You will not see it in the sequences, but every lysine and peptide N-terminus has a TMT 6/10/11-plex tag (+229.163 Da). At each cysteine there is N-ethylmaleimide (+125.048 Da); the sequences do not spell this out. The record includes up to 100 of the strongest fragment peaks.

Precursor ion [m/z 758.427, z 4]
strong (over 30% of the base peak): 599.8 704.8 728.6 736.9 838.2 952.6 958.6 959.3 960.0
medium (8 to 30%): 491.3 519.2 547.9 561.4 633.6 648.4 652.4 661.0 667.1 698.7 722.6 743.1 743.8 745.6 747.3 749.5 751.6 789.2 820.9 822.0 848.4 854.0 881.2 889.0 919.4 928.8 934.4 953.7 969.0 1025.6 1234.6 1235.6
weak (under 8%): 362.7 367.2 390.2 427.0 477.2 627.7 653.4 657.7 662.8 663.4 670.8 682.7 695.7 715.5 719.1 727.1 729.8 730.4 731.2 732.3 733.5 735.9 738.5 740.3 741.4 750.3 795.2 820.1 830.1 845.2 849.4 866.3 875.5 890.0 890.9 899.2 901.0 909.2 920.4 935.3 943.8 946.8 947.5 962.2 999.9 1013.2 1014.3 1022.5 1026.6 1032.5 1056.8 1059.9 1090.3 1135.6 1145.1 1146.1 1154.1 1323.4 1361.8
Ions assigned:
367.2,b1
390.2,y3
491.3,b4 2+
519.2,y4
547.9,b5 2+
633.6,b10 3+
648.4,y5
667.1,b11 3+ or y12-NH3 2+
704.8,b12 3+
728.6,b13 3+
838.2,b16 3+
848.4,y7
849.4,y7 isotope
854.0,y13 2+
881.2,b17 3+
889.0,y19 3+
919.4,y8
920.4,y8 isotope
960.0,y15-H2O 2+
969.0,y15 2+
1025.6,y16 2+
1032.5,y9
1090.3,y17 2+
1154.1,y18 2+
1234.6,y11
1235.6,y11 isotope
Top candidate: HKQELTEKDTTIASLEETNR
Confidence: 99%
Other possibilities: -
Calculated monoisotopic mass: 3029.6602 Da
Explained intensity: 36%
Cleavages seen: 14 of 19
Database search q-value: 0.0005
Order not shown by the fragments: T6-E7, K8-D9, S14-L15, T18-R20

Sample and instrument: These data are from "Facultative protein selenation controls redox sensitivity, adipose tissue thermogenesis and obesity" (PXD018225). organism=Mus musculus. The protease used was trypsin. Mass spectrometer: LTQ Orbitrap Velos. Fragmentation method: CID. Expect fragment mass errors of up to 0.5 m/z.